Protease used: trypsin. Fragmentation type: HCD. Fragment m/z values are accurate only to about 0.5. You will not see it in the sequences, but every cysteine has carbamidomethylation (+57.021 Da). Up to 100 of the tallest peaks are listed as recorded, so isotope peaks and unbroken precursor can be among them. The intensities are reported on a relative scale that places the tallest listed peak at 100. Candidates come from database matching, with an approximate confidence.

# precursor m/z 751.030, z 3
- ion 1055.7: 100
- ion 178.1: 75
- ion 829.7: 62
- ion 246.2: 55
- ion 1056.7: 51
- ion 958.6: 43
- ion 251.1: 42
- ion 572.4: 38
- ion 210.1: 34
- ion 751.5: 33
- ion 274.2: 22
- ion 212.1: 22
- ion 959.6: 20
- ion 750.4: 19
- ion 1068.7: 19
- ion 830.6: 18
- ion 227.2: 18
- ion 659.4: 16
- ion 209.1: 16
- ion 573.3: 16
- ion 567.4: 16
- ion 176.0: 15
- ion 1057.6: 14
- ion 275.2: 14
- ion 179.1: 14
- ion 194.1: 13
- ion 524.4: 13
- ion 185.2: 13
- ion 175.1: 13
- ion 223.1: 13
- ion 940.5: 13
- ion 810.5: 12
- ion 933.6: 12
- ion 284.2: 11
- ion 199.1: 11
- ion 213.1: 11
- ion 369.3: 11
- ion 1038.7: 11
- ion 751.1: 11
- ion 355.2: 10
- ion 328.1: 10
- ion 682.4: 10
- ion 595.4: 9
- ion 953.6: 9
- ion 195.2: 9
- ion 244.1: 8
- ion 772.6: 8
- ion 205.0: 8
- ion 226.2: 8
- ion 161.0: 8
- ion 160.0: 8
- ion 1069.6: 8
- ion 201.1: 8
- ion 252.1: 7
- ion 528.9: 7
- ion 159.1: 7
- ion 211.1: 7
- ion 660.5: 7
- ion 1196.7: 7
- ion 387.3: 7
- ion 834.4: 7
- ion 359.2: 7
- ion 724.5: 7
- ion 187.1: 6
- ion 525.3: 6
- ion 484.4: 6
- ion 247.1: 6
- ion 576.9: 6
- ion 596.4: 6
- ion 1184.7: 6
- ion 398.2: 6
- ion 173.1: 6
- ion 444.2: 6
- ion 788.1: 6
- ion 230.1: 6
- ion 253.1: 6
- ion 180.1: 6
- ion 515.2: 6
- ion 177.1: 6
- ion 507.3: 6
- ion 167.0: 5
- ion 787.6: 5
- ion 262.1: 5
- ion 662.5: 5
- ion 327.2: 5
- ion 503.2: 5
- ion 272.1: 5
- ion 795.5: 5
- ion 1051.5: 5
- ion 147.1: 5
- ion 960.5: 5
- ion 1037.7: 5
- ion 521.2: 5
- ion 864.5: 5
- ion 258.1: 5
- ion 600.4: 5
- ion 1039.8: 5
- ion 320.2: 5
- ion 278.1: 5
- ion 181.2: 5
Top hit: CIIHAENDDKPEGLSPSVNR
How sure: very strong
Alternatives: none
Modified residues: only the fixed ones
Chemical formula: C93H151N29O34S
Explained intensity: 45%
Measured neutral mass: 2250.068 Da
Peptide ends: one end was not made by the enzyme
Interpreted peaks: 175.1 y1 | 246.2 a2 | 274.2 b2 | 369.3 b3-H2O | 387.3 b3 | 524.4 b4 | 567.4 a5 | 572.4 y5 | 573.3 y5 13C | 595.4 b5 | 659.4 y6 | 660.5 y6 13C | 724.5 b6 | 772.6 y7 | 810.5 a7 | 829.7 y8 | 830.6 y8 13C | 864.5 y16++ | 940.5 y9-H2O | 953.6 b8 | 958.6 y9 | 959.6 y9 13C | 1051.5 b9-NH3 | 1055.7 y10 | 1056.7 y10 13C | 1068.7 b9 | 1069.6 b9 13C | 1196.7 b10